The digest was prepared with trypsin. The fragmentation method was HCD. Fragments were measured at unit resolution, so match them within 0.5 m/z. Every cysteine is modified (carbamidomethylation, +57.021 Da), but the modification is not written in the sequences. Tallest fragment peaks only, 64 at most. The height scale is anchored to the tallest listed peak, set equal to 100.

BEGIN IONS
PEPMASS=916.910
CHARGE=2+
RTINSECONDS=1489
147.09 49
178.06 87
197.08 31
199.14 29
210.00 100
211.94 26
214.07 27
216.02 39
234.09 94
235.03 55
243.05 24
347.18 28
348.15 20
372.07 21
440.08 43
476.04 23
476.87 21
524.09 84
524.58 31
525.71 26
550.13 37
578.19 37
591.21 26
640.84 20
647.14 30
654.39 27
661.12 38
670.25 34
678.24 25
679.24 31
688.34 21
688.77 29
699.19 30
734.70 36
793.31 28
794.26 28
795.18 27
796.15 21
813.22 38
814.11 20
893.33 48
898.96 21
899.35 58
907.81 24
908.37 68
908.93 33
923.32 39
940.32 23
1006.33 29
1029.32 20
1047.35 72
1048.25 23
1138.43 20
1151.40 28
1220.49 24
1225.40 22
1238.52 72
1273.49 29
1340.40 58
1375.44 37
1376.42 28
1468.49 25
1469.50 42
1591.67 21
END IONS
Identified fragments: y1 147.09 | y2 234.09 | y3 347.18 | y5 591.21 | y6 678.24 | y8 893.33 | y10 1151.40 | y11 1238.52 | y12 1375.44 | y12 2+ 688.77 | y14 1591.67 | b8 940.32 | y11-H2O 1220.49 | b4-H2O 440.08 | b7-H2O 793.31 | b7-NH3 794.26 | b8-NH3 923.32 | b10-NH3 1138.43 | b11-NH3 1225.40 | b13-H2O 1468.49 | b13-NH3 1469.50 | a2 214.07 | b5-NH3 or b10 2+ 578.19 | b12 2+ or y12-H2O 2+ 679.24 | precursor-H2O 2+ 907.81 | y12 isotope 1376.42
Ranking:
- QLTDHSEETNSDELSK	99%
Modifications: none | Theoretical neutral mass: 1831.8072 Da | Share of listed intensity explained: 39% | Backbone bonds with an ion: 10 of 15 | Measured neutral mass: 1831.805 Da | Termini: one end was not made by the enzyme